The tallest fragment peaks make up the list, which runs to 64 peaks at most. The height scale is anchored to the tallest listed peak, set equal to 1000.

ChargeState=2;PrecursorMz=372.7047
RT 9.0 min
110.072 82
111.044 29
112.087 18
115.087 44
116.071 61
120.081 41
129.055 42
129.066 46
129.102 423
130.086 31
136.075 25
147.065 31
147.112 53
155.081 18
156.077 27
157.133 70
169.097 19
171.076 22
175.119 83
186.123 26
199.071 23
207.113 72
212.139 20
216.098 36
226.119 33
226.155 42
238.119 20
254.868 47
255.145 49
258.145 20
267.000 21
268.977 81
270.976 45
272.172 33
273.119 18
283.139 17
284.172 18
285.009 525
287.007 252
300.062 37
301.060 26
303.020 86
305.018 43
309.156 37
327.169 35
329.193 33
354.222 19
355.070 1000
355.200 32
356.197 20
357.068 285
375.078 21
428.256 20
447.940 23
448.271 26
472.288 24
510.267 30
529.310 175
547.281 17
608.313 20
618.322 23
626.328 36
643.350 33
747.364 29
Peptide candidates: {"TNGVTPR": "fairly confident, 90%"}
Mods: none | Elemental formula: C30H53N11O11 | Calculated monoisotopic mass: 743.3926 Da | Mass error: +3.0 ppm | Intensity explained: 12% | Neutral mass: 743.395 Da | Residues whose order the peaks leave open: V4-T5
Peak assignments:
ion	m/z
y5	529.310
y1	175.119
y2-NH3	255.145
y6-NH3	626.328
b2	216.098
y2	272.172
y6	643.350
y4	472.288
b2-NH3	199.071
y3-NH3	356.197
imm. R-NH3	112.087
b3	273.119

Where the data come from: Protease for the digest: trypsin. Measured on Q Exactive (HCD).